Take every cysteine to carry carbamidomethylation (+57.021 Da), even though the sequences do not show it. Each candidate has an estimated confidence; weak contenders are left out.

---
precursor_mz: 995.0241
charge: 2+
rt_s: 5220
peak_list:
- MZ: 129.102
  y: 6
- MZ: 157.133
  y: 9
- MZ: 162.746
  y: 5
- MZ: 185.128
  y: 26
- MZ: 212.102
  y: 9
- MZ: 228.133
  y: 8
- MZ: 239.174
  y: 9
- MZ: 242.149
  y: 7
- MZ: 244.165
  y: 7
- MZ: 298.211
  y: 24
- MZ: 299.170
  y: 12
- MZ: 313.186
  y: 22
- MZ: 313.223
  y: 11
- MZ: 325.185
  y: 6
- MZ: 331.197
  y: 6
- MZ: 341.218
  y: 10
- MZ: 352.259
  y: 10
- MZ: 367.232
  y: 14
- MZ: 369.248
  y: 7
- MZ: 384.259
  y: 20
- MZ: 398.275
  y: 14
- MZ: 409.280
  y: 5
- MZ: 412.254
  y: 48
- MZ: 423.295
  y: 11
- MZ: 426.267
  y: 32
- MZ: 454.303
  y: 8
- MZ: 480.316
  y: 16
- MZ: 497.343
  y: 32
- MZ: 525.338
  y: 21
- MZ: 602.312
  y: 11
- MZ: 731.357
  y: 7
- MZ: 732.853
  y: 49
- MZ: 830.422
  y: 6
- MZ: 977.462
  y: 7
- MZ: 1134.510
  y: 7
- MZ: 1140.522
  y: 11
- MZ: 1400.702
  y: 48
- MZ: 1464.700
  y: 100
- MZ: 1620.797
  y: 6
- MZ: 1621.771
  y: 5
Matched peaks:
ion	m/z
y2	244.17
y3	331.20
y6	602.31
y7	731.36
y8	830.42
y9	977.46
y10	1140.52
y13	1464.70
y13^2	732.85
y15	1620.80
b2	185.13
b3	298.21
b4	369.25
b5	426.27
b6	525.34
y1-H2O	129.10
y3-H2O	313.19
y13-CH4SO	1400.70
a2	157.13
a5	398.28
a6	497.34
internal PN	212.10
internal NL	228.13
internal LAG	242.15
internal PNL	325.19
internal LAGV	341.22
Assignment: ALLAGVPNLYM(ox)VEGVDSPK (99%)
Mods: oxidation on M11; Chemical formula: C89H145N21O28S; Explained intensity: 73%; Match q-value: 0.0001; Residues whose order the peaks leave open: A1-L2, P7-L9, G14-D16, P18-K19

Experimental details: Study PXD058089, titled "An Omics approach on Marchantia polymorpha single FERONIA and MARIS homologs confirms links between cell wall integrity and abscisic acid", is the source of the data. Taxonomy: Marchantia polymorpha. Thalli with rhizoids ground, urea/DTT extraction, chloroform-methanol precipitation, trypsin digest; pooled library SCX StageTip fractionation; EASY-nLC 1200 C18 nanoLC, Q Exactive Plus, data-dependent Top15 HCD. Enzymatic digestion was performed using trypsin. The peptide ions were fragmented by HCD; the mass spectrometer was Q Exactive Plus.